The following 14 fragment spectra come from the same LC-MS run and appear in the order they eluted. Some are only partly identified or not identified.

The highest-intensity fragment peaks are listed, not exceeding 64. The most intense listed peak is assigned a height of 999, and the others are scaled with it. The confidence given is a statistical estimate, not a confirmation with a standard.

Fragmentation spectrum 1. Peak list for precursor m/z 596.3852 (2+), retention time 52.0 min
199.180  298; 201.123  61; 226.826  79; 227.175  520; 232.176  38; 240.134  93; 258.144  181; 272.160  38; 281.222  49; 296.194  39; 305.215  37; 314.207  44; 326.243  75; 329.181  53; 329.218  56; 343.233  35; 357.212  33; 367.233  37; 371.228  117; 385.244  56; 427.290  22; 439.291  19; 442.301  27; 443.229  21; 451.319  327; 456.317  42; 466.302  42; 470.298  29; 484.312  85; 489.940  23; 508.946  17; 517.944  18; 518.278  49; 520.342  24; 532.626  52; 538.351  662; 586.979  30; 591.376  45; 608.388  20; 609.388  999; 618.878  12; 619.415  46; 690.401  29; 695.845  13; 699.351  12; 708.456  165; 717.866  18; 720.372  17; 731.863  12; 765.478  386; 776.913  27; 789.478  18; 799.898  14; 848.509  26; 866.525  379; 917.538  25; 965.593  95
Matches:
  ILVTGVASK[TMTpro] - 99%
Molecular formula: C48[13C]7H99N11[15N]2O15
Annotated peaks: [(199.18, "a2"), (201.12, "internal-VT"), (227.18, "b2"), (240.13, "internal-VTG-H2O"), (258.14, "internal-VTG"), (296.19, "internal-LVT-H2O"), (305.22, "tag ion"), (314.21, "internal-LVT"), (326.24, "b3"), (329.18, "internal-TGVA"), (357.21, "internal-VTGV"), (371.23, "internal-LVTG"), (427.29, "b4"), (451.32, "y1"), (456.32, "a5"), (466.30, "b5-H2O"), (484.31, "b5"), (520.34, "y2-H2O"), (538.35, "y2"), (591.38, "y3-H2O"), (609.39, "y3"), (708.46, "y4"), (765.48, "y5"), (848.51, "y6-H2O"), (866.53, "y6"), (965.59, "y7")]

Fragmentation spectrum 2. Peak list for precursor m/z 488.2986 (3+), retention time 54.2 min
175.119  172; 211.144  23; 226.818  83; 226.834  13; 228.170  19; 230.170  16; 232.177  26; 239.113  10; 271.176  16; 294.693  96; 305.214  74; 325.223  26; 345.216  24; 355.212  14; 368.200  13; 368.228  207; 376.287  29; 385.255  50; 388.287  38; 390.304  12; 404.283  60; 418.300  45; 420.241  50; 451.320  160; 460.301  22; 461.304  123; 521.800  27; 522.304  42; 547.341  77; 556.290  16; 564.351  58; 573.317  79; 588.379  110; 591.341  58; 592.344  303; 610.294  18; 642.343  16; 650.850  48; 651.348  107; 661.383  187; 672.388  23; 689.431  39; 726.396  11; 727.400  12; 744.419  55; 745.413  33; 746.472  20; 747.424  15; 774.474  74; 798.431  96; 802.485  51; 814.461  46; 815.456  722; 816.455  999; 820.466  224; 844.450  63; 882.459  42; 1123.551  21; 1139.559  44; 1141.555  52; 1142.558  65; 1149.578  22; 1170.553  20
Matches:
  [TMTpro]-LQ[Deamidated]NLTHK[TMTpro] - 95%
Molecular formula: C53[13C]14H113N13[15N]4O18
Annotated peaks: [(294.69, "y2++"), (305.21, "tag ion"), (345.22, "y3++"), (390.30, "a1"), (418.30, "b1"), (451.32, "y1"), (547.34, "b2"), (588.38, "y2"), (661.38, "b3"), (689.43, "y3"), (746.47, "a4"), (774.47, "b4")]

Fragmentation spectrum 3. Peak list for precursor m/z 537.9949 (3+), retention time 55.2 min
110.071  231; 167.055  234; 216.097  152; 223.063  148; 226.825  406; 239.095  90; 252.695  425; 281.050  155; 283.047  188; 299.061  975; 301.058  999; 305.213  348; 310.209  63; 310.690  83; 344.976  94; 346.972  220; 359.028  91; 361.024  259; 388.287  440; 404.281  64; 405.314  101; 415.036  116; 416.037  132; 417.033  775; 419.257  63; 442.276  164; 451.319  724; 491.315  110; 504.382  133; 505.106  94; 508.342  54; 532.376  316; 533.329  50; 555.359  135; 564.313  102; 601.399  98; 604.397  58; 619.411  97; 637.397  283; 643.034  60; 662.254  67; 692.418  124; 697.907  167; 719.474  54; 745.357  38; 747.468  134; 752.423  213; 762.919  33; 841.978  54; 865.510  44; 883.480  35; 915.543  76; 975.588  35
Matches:
  K[TMTpro]VSQLDWK[TMTpro] - 85%
  [TMTpro]-KVSQLDWK[TMTpro] - 5%
Molecular formula: C62[13C]14H124N14[15N]4O19
Annotated peaks (top candidate): [(305.21, "tag ion"), (310.21, "b3++"), (310.69, "y2-NH3++"), (405.31, "a1"), (451.32, "y1"), (504.38, "a2"), (532.38, "b2"), (601.40, "b3-H2O"), (619.41, "b3"), (637.40, "y2"), (719.47, "a4"), (747.47, "b4"), (752.42, "y3"), (865.51, "y4"), (975.59, "b6")]

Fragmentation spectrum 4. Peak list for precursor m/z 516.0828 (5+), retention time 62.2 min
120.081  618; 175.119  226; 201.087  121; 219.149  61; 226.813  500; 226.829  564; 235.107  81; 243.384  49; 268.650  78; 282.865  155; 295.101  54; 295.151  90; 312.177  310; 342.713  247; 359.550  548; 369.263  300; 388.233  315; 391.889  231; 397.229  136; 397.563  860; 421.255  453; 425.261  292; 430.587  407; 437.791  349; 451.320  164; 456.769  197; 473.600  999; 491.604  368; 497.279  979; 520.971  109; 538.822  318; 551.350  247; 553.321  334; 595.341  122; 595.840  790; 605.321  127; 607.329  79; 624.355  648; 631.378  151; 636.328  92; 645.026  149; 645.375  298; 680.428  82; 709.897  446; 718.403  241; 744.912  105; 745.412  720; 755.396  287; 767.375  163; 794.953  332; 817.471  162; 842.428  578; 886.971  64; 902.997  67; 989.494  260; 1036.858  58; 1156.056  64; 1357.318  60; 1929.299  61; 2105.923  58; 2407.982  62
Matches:
  [TMTpro]-K[TMTpro]HADN[Deamidated]IEAVFSMAQIHR - 90%
Molecular formula: C101[13C]14H184N28[15N]4O32S
Annotated peaks: [(120.08, "immonium F"), (175.12, "y1"), (268.65, "y4-NH3++"), (295.15, "y2-NH3"), (312.18, "y2"), (369.26, "b1++"), (425.26, "y3"), (437.79, "b2++"), (553.32, "y4"), (607.33, "y5-NH3"), (624.36, "y5"), (744.91, "b8++"), (755.40, "y6"), (842.43, "y7"), (903.00, "b11-NH3++"), (989.49, "y8")]

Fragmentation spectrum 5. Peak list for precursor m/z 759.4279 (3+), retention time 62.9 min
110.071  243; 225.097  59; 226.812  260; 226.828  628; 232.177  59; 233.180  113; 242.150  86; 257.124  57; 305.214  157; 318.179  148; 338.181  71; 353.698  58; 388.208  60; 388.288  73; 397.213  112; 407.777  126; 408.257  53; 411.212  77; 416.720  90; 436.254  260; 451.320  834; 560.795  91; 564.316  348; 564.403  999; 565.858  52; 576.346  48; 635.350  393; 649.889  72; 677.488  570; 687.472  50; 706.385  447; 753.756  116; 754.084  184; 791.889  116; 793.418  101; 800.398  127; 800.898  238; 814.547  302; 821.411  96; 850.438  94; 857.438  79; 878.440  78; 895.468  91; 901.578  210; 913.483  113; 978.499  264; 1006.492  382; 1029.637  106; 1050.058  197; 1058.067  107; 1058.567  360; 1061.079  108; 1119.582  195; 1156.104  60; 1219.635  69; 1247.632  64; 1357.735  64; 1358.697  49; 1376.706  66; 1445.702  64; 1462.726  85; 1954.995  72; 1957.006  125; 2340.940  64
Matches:
  [TMTpro]-MQAAS[Formyl]GQLQQSHLLK[TMTpro] - 65%
Annotated peaks: [(110.07, "immonium H"), (225.10, "internal-SH"), (242.15, "internal-QL"), (257.12, "internal-QQ"), (305.21, "tag ion"), (338.18, "internal-SHL"), (407.78, "y4++"), (408.26, "a1"), (436.25, "b1"), (451.32, "y1"), (564.32, "b2"), (564.40, "y2"), (635.35, "b3"), (677.49, "y3"), (706.39, "b4"), (753.76, "p-NH3+++"), (791.89, "b12-NH3++"), (793.42, "a5"), (800.40, "b12++"), (800.90, "b12++ M+1"), (814.55, "y4"), (821.41, "b5"), (850.44, "a6"), (878.44, "b6"), (901.58, "y5"), (913.48, "b14++"), (978.50, "a7"), (1006.49, "b7"), (1029.64, "y6"), (1119.58, "b8"), (1219.64, "a9"), (1247.63, "b9"), (1445.70, "b11-NH3"), (1462.73, "b11")]

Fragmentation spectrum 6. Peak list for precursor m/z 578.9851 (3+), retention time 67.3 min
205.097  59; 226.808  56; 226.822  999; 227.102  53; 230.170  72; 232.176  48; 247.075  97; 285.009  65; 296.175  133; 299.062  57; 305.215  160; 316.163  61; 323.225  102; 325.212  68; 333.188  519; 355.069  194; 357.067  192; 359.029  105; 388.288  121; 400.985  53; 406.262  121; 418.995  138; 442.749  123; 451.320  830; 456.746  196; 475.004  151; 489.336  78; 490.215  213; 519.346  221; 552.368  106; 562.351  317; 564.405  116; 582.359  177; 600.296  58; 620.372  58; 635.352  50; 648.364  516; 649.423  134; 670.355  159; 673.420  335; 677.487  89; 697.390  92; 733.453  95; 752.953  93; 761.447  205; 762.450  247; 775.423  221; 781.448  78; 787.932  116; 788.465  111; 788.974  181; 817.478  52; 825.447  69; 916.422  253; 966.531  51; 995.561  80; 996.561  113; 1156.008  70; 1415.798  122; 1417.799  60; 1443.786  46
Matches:
  [TMTpro]-TQGGIFGADMK[TMTpro] via the M+2 peak - 90%
Molecular formula: C64[13C]14H127N15[15N]4O22S
Annotated peaks: [(305.22, "tag ion"), (406.26, "b1"), (451.32, "y1"), (582.36, "y2"), (620.37, "a4"), (648.36, "b4"), (697.39, "y3"), (733.45, "a5"), (761.45, "b5"), (762.45, "b5 M+1"), (825.45, "y5")]

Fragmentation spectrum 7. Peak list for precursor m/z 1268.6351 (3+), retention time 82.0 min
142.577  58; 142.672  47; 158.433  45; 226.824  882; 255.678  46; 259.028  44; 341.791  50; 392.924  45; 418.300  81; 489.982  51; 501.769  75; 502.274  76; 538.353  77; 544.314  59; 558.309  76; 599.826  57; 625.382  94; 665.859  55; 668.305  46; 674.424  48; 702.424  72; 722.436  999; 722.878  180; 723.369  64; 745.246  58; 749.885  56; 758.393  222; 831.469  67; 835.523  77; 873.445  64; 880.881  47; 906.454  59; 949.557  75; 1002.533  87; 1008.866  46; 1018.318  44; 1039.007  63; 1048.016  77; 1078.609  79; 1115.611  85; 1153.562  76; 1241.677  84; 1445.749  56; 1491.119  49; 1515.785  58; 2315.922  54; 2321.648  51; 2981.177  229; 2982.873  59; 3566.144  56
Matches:
  [TMTpro]-IFHENGITNNAFTTNDYTGFYENLPSSK[TMTpro] via the M+1 peak - 95%
Molecular formula: C159[13C]14H254N38[15N]4O54
Annotated peaks: [(418.30, "b1"), (501.77, "b6++"), (502.27, "b6++ M+1"), (538.35, "y2"), (558.31, "b7++"), (599.83, "b8-H2O++"), (625.38, "y3"), (665.86, "b9++"), (674.42, "a3"), (702.42, "b3"), (722.44, "y4"), (722.88, "b10++"), (723.37, "y10++"), (749.89, "b11-NH3++"), (758.39, "b11++"), (831.47, "b4"), (835.52, "y5"), (873.45, "b13-H2O++"), (949.56, "y6"), (1002.53, "b6"), (1039.01, "b16-NH3++"), (1078.61, "y7"), (1115.61, "b7"), (1241.68, "y8"), (1445.75, "y10"), (1515.79, "b11")]

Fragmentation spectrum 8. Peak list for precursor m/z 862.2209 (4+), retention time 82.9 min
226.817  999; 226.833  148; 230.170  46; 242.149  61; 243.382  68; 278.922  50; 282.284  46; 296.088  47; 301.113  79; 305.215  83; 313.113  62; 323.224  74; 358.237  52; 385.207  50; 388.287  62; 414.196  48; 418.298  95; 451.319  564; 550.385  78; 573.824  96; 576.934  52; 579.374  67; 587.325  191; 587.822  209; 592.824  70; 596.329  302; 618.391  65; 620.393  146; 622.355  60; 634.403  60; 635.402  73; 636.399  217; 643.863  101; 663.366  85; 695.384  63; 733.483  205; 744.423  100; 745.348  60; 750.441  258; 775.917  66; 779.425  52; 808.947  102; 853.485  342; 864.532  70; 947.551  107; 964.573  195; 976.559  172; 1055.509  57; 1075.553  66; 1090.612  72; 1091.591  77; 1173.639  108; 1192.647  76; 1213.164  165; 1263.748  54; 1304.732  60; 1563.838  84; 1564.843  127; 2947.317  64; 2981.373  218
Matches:
  [TMTpro]-LTTLQDNTITTSLQYAN[Deamidated]GQITLNGQK[TMTpro] - 80%
Annotated peaks: [(301.11, "internal-N[Deamidated]GQ"), (305.22, "tag ion"), (414.20, "internal-N[Deamidated]GQI"), (418.30, "b1"), (451.32, "y1"), (579.37, "y2"), (618.39, "y3-H2O"), (620.39, "b3"), (636.40, "y3"), (733.48, "b4"), (750.44, "y4"), (947.55, "y6-NH3"), (964.57, "y6"), (976.56, "b6"), (1090.61, "b7"), (1173.64, "b8-H2O"), (1304.73, "b9")]

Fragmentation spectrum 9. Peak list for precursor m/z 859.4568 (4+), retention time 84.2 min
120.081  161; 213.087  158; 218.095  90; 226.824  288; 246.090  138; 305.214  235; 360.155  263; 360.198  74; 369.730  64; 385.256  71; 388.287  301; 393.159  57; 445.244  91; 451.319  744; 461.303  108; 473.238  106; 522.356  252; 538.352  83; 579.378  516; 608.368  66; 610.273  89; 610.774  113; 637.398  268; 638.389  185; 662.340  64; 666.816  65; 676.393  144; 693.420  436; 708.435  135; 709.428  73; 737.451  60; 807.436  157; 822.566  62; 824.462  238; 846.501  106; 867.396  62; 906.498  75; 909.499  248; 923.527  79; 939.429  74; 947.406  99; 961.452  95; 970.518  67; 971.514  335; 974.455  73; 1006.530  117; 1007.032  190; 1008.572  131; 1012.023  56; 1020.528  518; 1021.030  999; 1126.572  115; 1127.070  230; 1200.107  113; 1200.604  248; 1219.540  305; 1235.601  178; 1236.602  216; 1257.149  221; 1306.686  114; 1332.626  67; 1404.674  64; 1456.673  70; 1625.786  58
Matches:
  NMFIRPSDEELAGFK[TMTpro]PDFIVMNGAK[TMTpro] - 99%
Molecular formula: C143[13C]14H246N34[15N]4O43S2
Annotated peaks: [(120.08, "immonium F"), (213.09, "internal-PD"), (218.10, "a2"), (246.09, "b2"), (305.21, "tag ion"), (360.16, "internal-PDF"), (393.16, "b3"), (451.32, "y1"), (473.24, "internal-PDFI"), (522.36, "y2"), (579.38, "y3"), (610.27, "b10++"), (610.77, "b10++ M+1"), (637.40, "internal-GFK[TMTpro]"), (662.34, "b5"), (666.82, "b11++"), (676.39, "y4-NH3"), (693.42, "y4"), (708.44, "internal-AGFK[TMTpro]"), (807.44, "y5-NH3"), (824.46, "y5"), (906.50, "y6-NH3"), (923.53, "y6"), (961.45, "b8"), (1012.02, "b15-NH3++"), (1020.53, "b15++"), (1021.03, "b15++ M+1"), (1126.57, "b17++"), (1127.07, "b17++ M+1"), (1200.11, "b18++"), (1200.60, "b18++ M+1"), (1219.54, "b10"), (1332.63, "b11")]

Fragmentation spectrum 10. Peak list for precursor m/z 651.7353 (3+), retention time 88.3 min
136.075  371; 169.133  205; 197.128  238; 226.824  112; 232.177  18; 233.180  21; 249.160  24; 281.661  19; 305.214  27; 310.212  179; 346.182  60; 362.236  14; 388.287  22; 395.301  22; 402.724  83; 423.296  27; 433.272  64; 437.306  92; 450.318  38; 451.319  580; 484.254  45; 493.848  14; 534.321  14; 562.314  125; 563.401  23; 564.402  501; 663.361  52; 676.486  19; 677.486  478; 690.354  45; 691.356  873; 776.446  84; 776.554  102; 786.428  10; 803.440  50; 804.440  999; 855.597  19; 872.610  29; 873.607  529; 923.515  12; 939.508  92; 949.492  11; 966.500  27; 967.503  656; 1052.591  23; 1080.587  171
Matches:
  [TMTpro]-GAEQ[Deamidated]IYIPVLIK[TMTpro] - 99%
Molecular formula: C80[13C]14H155N15[15N]4O24
Annotated peaks: [(136.08, "immonium Y"), (169.13, "internal-PV-CO"), (197.13, "internal-PV"), (305.21, "tag ion"), (310.21, "internal-IPV"), (362.24, "b1"), (423.30, "internal-IPVL"), (433.27, "b2"), (437.31, "y5++"), (451.32, "y1"), (493.85, "y6++"), (534.32, "a3"), (562.31, "b3"), (564.40, "y2"), (663.36, "a4"), (677.49, "y3"), (691.36, "b4"), (776.45, "a5"), (776.55, "y4"), (786.43, "b5-H2O"), (804.44, "b5"), (873.61, "y5"), (939.51, "a6"), (949.49, "b6-H2O"), (967.50, "b6"), (1052.59, "a7"), (1080.59, "b7")]

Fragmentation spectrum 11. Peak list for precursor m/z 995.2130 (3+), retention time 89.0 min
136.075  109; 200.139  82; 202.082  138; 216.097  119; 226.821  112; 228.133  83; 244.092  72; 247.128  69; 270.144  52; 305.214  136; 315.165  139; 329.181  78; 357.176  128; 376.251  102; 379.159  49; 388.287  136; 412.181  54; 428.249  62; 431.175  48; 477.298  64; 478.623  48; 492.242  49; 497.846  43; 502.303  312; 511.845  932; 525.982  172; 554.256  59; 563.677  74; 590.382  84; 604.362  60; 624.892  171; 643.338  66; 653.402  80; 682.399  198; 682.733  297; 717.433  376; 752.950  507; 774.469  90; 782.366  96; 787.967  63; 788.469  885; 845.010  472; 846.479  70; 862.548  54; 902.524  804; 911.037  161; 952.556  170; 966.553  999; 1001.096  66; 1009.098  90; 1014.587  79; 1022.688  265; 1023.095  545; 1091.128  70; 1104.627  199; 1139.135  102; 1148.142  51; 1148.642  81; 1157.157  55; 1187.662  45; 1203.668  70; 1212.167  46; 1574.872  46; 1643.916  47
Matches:
  [TMTpro]-ATLK[TMTpro]PEGQAALDQLYSQLSNLD - 99%
Molecular formula: C119[13C]14H217N29[15N]4O43
Termini: one end was not made by the enzyme
Annotated peaks: [(136.08, "immonium Y"), (200.14, "internal-NL-CO"), (202.08, "internal-SN"), (216.10, "internal-SQ"), (228.13, "internal-NL"), (244.09, "internal-DQ"), (247.13, "y2"), (305.21, "tag ion"), (315.17, "internal-LSN"), (329.18, "internal-SQL"), (357.18, "internal-LDQ"), (376.25, "b1"), (379.16, "internal-YSQ"), (412.18, "internal-PEGQ"), (428.25, "internal-LSNL"), (431.18, "y4-NH3"), (477.30, "b2"), (492.24, "internal-QLYS"), (511.85, "b4++"), (554.26, "internal-PEGQAA"), (590.38, "b3"), (624.89, "b6++"), (653.40, "b7++"), (717.43, "b8++"), (752.95, "b9++"), (788.47, "b10++"), (845.01, "b11++"), (902.52, "b12++"), (966.55, "b13++"), (1014.59, "b14-NH3++"), (1022.69, "b4"), (1023.10, "b14++"), (1104.63, "b15++"), (1139.14, "b16-H2O++"), (1148.14, "b16++"), (1148.64, "b16++ M+1"), (1203.67, "b17-NH3++"), (1212.17, "b17++")]

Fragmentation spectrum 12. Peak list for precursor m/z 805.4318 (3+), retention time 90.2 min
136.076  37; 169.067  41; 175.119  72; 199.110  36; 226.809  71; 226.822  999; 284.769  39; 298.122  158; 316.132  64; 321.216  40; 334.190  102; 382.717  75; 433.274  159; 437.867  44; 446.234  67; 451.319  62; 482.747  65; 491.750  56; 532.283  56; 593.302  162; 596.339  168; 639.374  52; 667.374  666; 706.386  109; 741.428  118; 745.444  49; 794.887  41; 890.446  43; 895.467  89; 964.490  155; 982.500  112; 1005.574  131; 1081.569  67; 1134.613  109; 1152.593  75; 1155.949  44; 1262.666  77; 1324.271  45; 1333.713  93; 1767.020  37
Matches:
  [TMTpro]-QYAPMSVAQQ[Deamidated]SLVLFAAER - 90%
Molecular formula: C102[13C]7H173N25[15N]2O32S
Annotated peaks: [(136.08, "immonium Y"), (175.12, "y1"), (298.12, "internal-PMS-H2O"), (316.13, "internal-PMS"), (433.27, "b1"), (446.23, "y4"), (593.30, "y5"), (596.34, "b2"), (639.37, "a3"), (667.37, "b3"), (706.39, "y6"), (895.47, "b5"), (964.49, "b6-H2O"), (982.50, "b6"), (1005.57, "y9"), (1081.57, "b7"), (1134.61, "y10"), (1152.59, "b8"), (1262.67, "y11"), (1333.71, "y12")]

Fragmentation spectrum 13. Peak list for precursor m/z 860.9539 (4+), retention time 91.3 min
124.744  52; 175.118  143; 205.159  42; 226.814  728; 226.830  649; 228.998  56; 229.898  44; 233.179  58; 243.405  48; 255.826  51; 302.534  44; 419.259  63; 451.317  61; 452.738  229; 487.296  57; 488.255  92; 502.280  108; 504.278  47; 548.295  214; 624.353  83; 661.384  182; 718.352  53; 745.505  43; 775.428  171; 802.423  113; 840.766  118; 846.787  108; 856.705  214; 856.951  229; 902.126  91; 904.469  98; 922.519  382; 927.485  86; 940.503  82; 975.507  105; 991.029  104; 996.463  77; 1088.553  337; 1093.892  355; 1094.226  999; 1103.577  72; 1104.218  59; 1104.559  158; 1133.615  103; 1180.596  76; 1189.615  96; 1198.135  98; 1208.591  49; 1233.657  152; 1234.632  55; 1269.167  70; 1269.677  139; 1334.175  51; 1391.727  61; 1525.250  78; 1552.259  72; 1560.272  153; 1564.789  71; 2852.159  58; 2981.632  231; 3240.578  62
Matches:
  [TMTpro]-NELNEAAETLANFLK[TMTpro]DDANIHAIQR plus a sodium ion in place of a proton (+21.982 Da), site not determined - 90%
Annotated peaks: [(175.12, "y1"), (419.26, "b1"), (487.30, "y4"), (548.30, "b2"), (624.35, "y5"), (661.38, "b3"), (775.43, "b4"), (856.71, "p-NH3++++"), (856.95, "p-NH3++++ M+1"), (904.47, "b5"), (922.52, "y8"), (927.49, "y22+++"), (975.51, "b6"), (991.03, "y14++"), (1133.62, "y17++"), (1189.62, "y18-NH3++"), (1198.14, "y18++"), (1233.66, "y19++"), (1269.17, "y20++"), (1269.68, "y20++ M+1")]

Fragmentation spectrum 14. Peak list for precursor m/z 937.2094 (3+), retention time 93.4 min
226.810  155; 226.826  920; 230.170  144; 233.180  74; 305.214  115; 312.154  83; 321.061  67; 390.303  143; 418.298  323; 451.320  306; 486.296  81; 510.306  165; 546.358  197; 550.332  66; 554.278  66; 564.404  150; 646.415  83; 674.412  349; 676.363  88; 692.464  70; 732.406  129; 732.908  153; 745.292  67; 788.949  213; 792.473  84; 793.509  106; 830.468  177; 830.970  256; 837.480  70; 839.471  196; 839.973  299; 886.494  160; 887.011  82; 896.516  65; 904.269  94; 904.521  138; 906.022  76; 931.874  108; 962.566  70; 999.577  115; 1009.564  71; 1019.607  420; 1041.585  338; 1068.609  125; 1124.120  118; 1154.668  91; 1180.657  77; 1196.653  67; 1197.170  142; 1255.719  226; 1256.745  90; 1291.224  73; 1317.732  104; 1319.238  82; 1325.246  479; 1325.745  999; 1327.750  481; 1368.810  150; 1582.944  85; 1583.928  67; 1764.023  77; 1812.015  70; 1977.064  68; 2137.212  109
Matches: no confident match

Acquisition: Proteins were subjected to digestion with trypsin. Note that the instrument was Orbitrap Fusion Lumos.